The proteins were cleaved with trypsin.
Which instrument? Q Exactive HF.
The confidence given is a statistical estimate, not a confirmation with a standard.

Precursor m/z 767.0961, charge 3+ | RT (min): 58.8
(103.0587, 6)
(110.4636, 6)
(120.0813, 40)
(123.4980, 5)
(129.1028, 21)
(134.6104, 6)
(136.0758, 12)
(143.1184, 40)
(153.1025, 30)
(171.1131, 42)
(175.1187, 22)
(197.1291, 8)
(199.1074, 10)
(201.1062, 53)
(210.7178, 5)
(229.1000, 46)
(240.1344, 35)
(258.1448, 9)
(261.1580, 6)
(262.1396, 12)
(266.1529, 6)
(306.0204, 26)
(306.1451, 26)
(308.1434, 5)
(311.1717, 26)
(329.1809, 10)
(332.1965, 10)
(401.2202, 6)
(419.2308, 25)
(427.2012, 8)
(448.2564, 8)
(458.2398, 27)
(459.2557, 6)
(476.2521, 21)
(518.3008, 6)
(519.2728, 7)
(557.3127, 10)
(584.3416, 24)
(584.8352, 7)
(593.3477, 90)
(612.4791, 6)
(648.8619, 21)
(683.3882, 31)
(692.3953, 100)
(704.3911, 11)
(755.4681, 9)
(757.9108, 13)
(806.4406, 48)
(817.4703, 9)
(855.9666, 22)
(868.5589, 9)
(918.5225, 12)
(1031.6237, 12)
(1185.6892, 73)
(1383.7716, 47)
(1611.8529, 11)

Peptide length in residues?
A total of 22 residues.

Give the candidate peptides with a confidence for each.
GISAFLVPMPTPGLTLGKKEDK
P(correct): 0.99

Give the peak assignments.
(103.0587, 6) none
(110.4636, 6) none
(120.0813, 40) imm F
(123.4980, 5) none
(129.1028, 21) y1-H2O
(134.6104, 6) none
(136.0758, 12) none
(143.1184, 40) a2
(153.1025, 30) b2-H2O
(171.1131, 42) b2
(175.1187, 22) none
(197.1291, 8) VP internal
(199.1074, 10) PT internal
(201.1062, 53) PM-CO internal
(210.7178, 5) none
(229.1000, 46) PM internal
(240.1344, 35) b3-H2O
(258.1448, 9) b3
(261.1580, 6) FL internal
(262.1396, 12) y2
(266.1529, 6) none
(306.0204, 26) none
(306.1451, 26) SAF internal
(308.1434, 5) none
(311.1717, 26) b4-H2O
(329.1809, 10) b4
(332.1965, 10) AFL internal
(401.2202, 6) none
(419.2308, 25) ISAF internal
(427.2012, 8) PMPT internal
(448.2564, 8) a5
(458.2398, 27) b5-H2O
(459.2557, 6) none
(476.2521, 21) b5
(518.3008, 6) none
(519.2728, 7) y4
(557.3127, 10) none
(584.3416, 24) y11-H2O^2
(584.8352, 7) y11-NH3^2
(593.3477, 90) y11^2
(612.4791, 6) none
(648.8619, 21) none
(683.3882, 31) y13-H2O^2
(692.3953, 100) y13^2
(704.3911, 11) y6
(755.4681, 9) none
(757.9108, 13) y14^2
(806.4406, 48) y15^2
(817.4703, 9) y7
(855.9666, 22) y16^2
(868.5589, 9) none
(918.5225, 12) y8
(1031.6237, 12) y9
(1185.6892, 73) y11
(1383.7716, 47) y13
(1611.8529, 11) y15